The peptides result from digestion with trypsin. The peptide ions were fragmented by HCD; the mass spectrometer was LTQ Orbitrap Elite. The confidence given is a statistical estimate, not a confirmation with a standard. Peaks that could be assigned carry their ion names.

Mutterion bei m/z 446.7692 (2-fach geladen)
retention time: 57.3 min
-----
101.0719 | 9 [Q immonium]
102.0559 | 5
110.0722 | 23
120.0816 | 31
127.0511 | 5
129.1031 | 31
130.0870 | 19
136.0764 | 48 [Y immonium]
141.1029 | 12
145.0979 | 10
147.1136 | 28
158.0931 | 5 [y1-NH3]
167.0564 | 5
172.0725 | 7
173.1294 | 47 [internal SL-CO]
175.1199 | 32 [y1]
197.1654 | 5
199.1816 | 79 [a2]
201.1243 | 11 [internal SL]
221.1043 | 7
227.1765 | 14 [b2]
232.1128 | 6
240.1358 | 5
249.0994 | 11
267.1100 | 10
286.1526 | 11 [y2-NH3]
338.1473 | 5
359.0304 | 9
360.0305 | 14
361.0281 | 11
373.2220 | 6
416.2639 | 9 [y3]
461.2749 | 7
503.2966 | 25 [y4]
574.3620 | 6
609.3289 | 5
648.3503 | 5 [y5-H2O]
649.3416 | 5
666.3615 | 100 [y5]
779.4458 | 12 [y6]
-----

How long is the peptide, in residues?
It has 7 residues.

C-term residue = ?
Arginine, written R.

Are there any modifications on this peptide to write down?
No.

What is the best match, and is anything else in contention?
LIYSLQR (99%)

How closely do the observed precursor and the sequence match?
theoretical_mz=446.7662; error=+6.8 ppm.